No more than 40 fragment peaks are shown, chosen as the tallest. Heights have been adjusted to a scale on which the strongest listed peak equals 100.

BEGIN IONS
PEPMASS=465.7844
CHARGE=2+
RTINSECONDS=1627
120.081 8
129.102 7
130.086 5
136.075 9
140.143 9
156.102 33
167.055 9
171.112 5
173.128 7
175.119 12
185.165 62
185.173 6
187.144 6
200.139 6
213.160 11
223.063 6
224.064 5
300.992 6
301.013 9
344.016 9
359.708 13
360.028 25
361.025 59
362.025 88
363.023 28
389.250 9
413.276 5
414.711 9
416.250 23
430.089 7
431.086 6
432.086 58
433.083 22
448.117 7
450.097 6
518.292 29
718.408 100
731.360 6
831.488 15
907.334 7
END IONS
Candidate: VIK[Lactyl]ETLR 45%; VLK[Lactyl]ETLR 45%
Leucine and isoleucine cannot be told apart here.
Neutral mass: 929.554 Da
Peaks accounted for (best match):
ion	m/z
y1	175.12
a2	185.17
b2	213.16
y5²⁺	359.71
y3	389.25
b3	413.28
y6²⁺	416.25
y4	518.29
y5	718.41
y6	831.49

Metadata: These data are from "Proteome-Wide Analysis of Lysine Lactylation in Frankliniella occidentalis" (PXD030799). The sample comes from Frankliniella sp. BIOUG14947-G11. Whole thrips ground in liquid nitrogen, urea lysis, TCA precipitation, trypsin digestion, anti-L-lactyllysine antibody immunoaffinity enrichment; nanoLC reversed-phase C18, 60 min gradient, Orbitrap data-dependent MS/MS (HCD). Sample conditions: material: whole insect; extract: anti-lactyllysine immunoaffinity enrichment. Digestion protease: trypsin. Recorded with HCD fragmentation (instrument: Q Exactive HF).